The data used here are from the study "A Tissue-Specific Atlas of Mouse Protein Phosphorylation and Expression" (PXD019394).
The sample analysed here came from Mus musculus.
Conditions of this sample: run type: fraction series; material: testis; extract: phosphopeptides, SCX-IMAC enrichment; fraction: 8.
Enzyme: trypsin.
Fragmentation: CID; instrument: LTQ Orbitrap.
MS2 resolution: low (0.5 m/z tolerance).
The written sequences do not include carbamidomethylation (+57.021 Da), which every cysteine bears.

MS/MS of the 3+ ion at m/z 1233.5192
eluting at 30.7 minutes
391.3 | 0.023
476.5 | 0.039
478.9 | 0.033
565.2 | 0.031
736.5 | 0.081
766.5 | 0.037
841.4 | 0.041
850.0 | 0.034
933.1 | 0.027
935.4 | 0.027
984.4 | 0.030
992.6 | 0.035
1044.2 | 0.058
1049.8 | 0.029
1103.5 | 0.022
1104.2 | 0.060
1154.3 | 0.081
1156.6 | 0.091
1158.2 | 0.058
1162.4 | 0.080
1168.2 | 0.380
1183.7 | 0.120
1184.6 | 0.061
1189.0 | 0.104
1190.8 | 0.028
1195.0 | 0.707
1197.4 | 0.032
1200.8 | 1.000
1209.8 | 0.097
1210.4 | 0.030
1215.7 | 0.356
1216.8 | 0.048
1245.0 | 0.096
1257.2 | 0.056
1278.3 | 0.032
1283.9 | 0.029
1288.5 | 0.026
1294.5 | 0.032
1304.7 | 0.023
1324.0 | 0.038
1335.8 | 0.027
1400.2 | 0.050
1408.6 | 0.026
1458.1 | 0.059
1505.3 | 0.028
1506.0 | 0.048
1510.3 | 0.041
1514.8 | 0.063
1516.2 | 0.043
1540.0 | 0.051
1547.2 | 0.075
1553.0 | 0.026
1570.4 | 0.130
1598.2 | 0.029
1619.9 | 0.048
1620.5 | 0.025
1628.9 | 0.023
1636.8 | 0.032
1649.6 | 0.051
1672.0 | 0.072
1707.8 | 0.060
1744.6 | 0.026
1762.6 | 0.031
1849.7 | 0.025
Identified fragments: 935.4: y8; 992.6: y9 +G; 1288.5: y11 +ES[Phospho]; 1158.2: y21^2; 1245.0: y23^2 +SS; 1324.0: y25^2 +GT; 1458.1: y29^2; 1628.9: y32^2 +VQN; 1707.8: y34^2 +AS; 841.4: b9; 1210.4: b14; 1547.2: b32^2; 1849.7: y18-H3PO4; 1570.4: y31-H2O^2; 1200.8: precursor-H3PO4^3
Top hit: NAVASVQNGPGGGTSSS[Phospho]SIGNASKSDES[Phospho]GAEETDKSR
Est. probability: 15%
Runners-up: NAVASVQNGPGGGTSSSS[Phospho]IGNASKSDES[Phospho]GAEETDKSR, 15%; NAVASVQNGPGGGTS[Phospho]SSSIGNASKSDES[Phospho]GAEETDKSR, 10%; NAVASVQNGPGGGTSS[Phospho]SSIGNASKSDES[Phospho]GAEETDKSR, 10%
The peaks do not settle the modification site.
Observed mass: 3697.536 Da